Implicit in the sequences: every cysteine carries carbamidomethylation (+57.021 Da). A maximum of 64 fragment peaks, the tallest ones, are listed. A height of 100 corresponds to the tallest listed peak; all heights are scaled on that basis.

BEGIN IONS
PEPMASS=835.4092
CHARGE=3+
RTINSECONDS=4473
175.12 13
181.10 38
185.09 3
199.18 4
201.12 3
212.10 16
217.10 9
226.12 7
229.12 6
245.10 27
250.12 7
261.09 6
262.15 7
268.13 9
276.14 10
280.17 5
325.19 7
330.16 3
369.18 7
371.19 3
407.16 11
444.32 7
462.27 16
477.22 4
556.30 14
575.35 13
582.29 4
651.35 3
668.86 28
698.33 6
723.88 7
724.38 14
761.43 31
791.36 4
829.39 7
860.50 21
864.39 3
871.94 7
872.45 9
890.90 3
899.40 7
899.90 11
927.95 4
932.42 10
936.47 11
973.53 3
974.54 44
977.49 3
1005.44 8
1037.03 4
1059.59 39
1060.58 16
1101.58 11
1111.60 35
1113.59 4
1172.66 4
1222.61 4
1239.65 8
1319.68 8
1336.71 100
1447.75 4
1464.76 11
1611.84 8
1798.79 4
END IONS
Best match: M[+15.9949]PSTTVEMFQPQHNVWLSLSR
P(correct): 0.99
Could also be: none in contention
Mods: oxidation on M1
Formula: C110H170N30O33S2
Monoisotopic mass: 2503.1988 Da
Precursor error: +2.8 ppm
Backbone bonds with an ion: 15 of 20
Source protein: Uncharacterized protein (DPMN_131114, A0A9D4H414)
Position in protein: 164-184
Residues whose order the peaks leave open: M1-P2, S3-V6, S18-L19
Peak identities: y1 (175.12), b2-CH4SO (181.10), int. PS (185.09), int. TV (201.12), a2 (217.10), int. QP (226.12), int. VE (229.12), b2 (245.10), int. EM (261.09), y2 (262.15), b3-CH4SO (268.13), int. FQ (276.14), int. TVE (330.16), b4-CH4SO (369.18), y4 (462.27), int. PQHN (477.22), y9++ (556.30), y5 (575.35), y11++ (668.86), b7-CH4SO (698.33), y12-H2O++ (723.88), y12-NH3++ (724.38), y6 (761.43), y7 (860.50), y14++ (871.94), y14++ isotope (872.45), y15-NH3++ (927.95), y15++ (936.47), y8 (974.54), y16-NH3++ (977.49), y9 (1111.60), y10 (1239.65), y11-NH3 (1319.68), y11 (1336.71), y12-NH3 (1447.75), y12 (1464.76), y13 (1611.84)

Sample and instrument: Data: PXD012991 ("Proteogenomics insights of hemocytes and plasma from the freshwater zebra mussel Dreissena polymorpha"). The origin of the sample is Dreissena polymorpha. Protease used: trypsin. Which instrument? Q Exactive.